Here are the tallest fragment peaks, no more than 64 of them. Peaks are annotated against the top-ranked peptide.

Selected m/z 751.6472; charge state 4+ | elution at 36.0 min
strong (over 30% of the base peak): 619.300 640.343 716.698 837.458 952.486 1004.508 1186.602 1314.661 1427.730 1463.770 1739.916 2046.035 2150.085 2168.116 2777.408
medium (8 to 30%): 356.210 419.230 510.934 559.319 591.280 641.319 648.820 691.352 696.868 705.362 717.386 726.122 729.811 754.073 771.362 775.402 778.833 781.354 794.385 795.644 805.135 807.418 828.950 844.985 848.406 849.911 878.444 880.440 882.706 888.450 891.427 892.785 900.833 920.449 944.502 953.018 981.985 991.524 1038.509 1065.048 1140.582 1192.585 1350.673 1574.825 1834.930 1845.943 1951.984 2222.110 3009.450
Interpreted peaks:
y8 2+	419.23
y12-H2O 2+	648.82
b11 2+	696.87
y13-H2O 2+	705.36
y8	837.46
y23 3+	892.79
y9	952.49
y19 2+	1065.05
y11	1186.60
y12	1314.66
y13	1427.73
b12	1463.77
y16	1739.92
b18-NH3	2150.09
y24	2777.41
Best hit: IITFTK(+57.02)NNQFQALLQYADPVSAQHAK (prob. 0.25); alternatively (+57.02)-IITFTKNNQFQALLQYADPVSAQHAK (prob. 0.10)
Positional isomers that this scan does not fully resolve.
Neutral mass: 3002.560 Da

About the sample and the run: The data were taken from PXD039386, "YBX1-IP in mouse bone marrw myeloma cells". This one is from Mus musculus. Sample details: material: bone marrow myeloma cells; treatment: immunoprecipitation with anti-YBX1 antibody; extract: YBX1 immunoprecipitate, in-gel trypsin digest. Proteolysis was carried out with trypsin. MS/MS on Q Exactive HF, fragmentation by CID.